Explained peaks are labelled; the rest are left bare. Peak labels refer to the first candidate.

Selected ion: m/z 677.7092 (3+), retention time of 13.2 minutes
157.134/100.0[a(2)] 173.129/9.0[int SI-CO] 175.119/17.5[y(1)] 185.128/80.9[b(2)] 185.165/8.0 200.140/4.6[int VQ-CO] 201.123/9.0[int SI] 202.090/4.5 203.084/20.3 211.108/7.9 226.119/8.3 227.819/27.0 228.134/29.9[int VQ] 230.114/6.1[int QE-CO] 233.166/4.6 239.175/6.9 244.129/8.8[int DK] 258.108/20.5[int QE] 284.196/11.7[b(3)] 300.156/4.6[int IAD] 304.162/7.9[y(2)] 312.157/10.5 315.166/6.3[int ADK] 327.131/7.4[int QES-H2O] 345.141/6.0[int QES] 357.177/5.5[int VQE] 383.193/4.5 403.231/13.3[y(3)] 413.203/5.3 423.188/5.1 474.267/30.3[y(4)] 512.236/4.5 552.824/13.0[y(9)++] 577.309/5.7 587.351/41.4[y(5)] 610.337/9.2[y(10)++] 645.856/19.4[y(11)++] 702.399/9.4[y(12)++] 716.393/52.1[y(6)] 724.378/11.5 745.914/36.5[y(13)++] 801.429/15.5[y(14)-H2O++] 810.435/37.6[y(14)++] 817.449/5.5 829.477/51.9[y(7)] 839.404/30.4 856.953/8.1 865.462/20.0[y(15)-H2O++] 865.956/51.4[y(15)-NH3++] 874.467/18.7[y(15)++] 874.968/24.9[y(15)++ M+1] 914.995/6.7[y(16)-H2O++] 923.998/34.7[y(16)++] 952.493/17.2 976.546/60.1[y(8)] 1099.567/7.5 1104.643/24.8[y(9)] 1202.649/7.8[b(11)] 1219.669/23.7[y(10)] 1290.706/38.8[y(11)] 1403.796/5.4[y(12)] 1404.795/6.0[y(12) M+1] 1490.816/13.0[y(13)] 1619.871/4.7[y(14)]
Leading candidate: ALVQESIADKFLELAVER (confidence 99%)
Calculated monoisotopic mass: 2030.1048 Da | Precursor mass error: +0.5 ppm | Backbone bonds with an ion: 16 of 17 | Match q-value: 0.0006 | Order not fixed by the main ion series: A1-L2

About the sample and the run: Proteins were proteolysed with trypsin. Source instrument: Orbitrap Exploris 240.